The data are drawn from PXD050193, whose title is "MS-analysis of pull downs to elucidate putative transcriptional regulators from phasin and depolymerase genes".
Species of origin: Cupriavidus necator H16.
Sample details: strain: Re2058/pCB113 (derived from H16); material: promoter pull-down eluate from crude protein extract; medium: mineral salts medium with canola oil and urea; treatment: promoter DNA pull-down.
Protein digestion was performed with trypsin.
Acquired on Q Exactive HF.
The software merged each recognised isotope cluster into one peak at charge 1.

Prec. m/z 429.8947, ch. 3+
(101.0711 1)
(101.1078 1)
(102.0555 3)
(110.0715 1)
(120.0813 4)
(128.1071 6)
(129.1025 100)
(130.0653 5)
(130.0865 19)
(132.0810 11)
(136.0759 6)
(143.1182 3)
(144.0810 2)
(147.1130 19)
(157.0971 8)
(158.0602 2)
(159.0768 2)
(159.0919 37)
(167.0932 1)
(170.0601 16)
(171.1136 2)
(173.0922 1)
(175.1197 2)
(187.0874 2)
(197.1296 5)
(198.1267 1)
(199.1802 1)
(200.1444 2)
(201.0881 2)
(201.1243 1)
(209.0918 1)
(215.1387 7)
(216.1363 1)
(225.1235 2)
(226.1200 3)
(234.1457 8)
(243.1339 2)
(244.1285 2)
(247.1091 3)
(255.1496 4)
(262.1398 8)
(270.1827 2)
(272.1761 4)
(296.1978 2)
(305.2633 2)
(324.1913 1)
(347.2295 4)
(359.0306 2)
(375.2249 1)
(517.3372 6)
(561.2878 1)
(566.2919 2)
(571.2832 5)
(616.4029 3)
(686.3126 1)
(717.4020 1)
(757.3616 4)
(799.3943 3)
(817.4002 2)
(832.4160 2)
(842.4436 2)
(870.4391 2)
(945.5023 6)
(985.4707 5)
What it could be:
  GVWLDRGELDK, almost certain, 99%
Modifications: none; Calculated mass: 1286.6619 Da; Mass error: +0.3 ppm; Share of listed intensity explained: 60%; Bond coverage: 8 of 10; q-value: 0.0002; Protein match: Transcription factor zinc-finger domain-containing protein (H16_B1492, Q0K144); Taxon: Cupriavidus necator
Fragment annotation:
- 101.1078: Imm-K
- 102.0555: Imm-E
- 129.1025: a2
- 130.0865: y1-NH3
- 147.1130: y1
- 157.0971: b2
- 159.0919: Imm-W
- 215.1387: internal EL-CO
- 225.1235: internal EL-H2O
- 243.1339: internal EL
- 244.1285: y2-H2O
- 262.1398: y2
- 375.2249: y3
- 561.2878: y5
- 566.2919: y9++
- 571.2832: b5
- 832.4160: y7
- 945.5023: y8